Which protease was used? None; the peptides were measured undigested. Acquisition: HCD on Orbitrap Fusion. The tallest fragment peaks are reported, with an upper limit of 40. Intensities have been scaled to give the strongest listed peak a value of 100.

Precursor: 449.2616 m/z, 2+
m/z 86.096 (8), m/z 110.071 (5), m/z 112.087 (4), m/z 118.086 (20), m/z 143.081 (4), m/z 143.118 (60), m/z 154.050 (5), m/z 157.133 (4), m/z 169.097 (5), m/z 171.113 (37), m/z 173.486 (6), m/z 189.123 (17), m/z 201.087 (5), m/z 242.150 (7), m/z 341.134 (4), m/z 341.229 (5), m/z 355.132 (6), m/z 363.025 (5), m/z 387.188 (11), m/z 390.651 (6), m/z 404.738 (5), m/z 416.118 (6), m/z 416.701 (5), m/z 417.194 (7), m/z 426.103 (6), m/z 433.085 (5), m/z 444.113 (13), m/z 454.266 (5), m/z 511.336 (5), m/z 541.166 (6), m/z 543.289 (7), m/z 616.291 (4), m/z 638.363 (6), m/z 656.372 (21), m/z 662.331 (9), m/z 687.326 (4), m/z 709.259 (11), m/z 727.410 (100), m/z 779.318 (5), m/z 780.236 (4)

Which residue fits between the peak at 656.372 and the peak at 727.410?
A difference of 71.038 is observed; it matches alanine (A), residue mass 71.037.

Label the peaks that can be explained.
[(387.188, "y(4)"), (543.289, "y(5)"), (656.372, "y(6)"), (727.410, "y(7)"), (171.113, "b(2)"), (242.150, "b(3)"), (511.336, "b(5)"), (404.738, "b(8)(2+)"), (201.087, "y(2)-18"), (638.363, "y(6)-18"), (143.118, "a(2)"), (169.097, "internal-PA"), (341.229, "internal-ALR"), (86.096, "Imm-L/I"), (112.087, "Imm-R-17")]

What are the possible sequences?
  AVALRPAEA (99%)

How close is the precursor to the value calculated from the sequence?
Compared with the calculated m/z (449.2613), the error amounts to +0.8 ppm.

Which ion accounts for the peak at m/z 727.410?
The peak at m/z 727.410 is the ion y(7), which here means the last 7 residues (ALRPAEA), charge 1+.